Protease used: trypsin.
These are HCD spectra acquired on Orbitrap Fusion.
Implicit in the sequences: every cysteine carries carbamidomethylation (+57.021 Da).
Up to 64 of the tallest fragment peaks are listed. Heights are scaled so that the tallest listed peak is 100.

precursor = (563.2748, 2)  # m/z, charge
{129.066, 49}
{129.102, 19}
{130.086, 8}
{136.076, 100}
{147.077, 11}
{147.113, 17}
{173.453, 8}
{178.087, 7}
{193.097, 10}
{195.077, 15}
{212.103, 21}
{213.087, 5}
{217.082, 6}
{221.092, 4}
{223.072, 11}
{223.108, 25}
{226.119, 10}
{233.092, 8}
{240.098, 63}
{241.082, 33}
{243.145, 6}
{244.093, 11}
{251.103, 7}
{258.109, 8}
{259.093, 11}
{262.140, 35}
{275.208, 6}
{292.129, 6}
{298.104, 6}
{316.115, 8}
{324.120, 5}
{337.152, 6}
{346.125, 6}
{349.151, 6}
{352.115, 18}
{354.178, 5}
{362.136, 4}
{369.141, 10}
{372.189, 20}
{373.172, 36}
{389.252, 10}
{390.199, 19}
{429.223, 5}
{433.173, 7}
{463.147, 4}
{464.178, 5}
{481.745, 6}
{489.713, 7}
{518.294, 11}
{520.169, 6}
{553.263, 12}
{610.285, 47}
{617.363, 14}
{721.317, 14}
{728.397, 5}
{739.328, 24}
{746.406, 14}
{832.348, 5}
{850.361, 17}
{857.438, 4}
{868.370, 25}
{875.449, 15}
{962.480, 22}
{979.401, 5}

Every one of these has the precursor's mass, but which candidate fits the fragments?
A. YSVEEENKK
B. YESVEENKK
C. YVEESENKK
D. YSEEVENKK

D, which is YSEEVENKK. Count the b and y ions that match: 8 for A, 7 for B, 6 for C and 10 for D.

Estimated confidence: confident, 99%
What each peak is: Imm-Y = 136.076; a2+ = 223.108; y8+ = 962.480; int(ENK) = 372.189; y1-H2O+ = 129.102; y1+ = 147.113; y7+ = 875.449; y6+ = 746.406; y5+ = 617.363; y4+ = 518.294; y3+ = 389.252; b2-H2O+ = 233.092; y1-NH3+ = 130.086; b2+ = 251.103; y2+ = 275.208; y8++ = 481.745; int(SEE) = 346.125; y7-H2O++ = 429.223; y6-H2O+ = 728.397; int(ENK-H2O) = 354.178; b3-H2O+ = 362.136; y7-H2O+ = 857.438